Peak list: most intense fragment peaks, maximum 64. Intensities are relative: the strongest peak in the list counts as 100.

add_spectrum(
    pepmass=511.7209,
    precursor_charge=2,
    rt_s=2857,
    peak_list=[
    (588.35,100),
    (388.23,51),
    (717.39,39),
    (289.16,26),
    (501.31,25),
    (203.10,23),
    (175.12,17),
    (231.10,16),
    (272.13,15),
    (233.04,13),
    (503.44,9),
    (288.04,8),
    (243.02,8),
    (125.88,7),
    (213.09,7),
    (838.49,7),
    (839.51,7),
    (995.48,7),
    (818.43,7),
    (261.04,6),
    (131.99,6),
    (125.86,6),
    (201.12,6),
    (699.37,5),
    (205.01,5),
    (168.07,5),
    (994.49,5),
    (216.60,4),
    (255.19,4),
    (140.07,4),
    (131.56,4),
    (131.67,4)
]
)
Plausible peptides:
  DCMGEVVNR [speculative, 30%]
  none of these [fair, 70%]
Peak assignments:
175.12: y1
272.13: y2-NH3
289.16: y2
388.23: y3

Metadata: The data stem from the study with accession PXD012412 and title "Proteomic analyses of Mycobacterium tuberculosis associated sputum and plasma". The study's record names Mycobacterium tuberculosis and Homo sapiens. Conditions of this sample: extract: FASP tryptic digest. Protease: trypsin. Mass spectrometer: Q Exactive. Fragmentation method: HCD.